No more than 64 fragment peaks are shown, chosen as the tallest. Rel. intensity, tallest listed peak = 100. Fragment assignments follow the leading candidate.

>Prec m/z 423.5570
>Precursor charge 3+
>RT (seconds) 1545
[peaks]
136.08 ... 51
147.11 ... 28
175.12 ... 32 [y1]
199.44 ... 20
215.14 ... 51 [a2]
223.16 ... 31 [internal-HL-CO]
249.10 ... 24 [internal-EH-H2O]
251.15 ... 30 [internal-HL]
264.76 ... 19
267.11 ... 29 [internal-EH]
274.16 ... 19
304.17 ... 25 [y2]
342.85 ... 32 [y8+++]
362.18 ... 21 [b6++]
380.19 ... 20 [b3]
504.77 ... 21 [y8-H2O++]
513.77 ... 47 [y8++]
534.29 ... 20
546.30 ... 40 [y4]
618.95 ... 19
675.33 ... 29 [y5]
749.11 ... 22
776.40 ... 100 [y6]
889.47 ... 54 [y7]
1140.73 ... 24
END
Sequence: LEHLTENKER, 99%
Modifications: none
Elemental formula: C53H89N17O19
Calculated mass: 1267.6521 Da
Precursor mass error: -2.3 ppm
Share of listed intensity explained: 72%
Cleavages seen: 7 of 9
Source protein: Rho-associated protein kinase 1 (Rock1, P70335)
Organism: Mus musculus
Precursor neutral mass: 1267.649 Da
Order not fixed by the main ion series: L1-E2, N7-K8

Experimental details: Species: Mus musculus. The peptides come from proteins digested with trypsin. The instrument in this experiment was Orbitrap Exploris 480; ions were fragmented by HCD.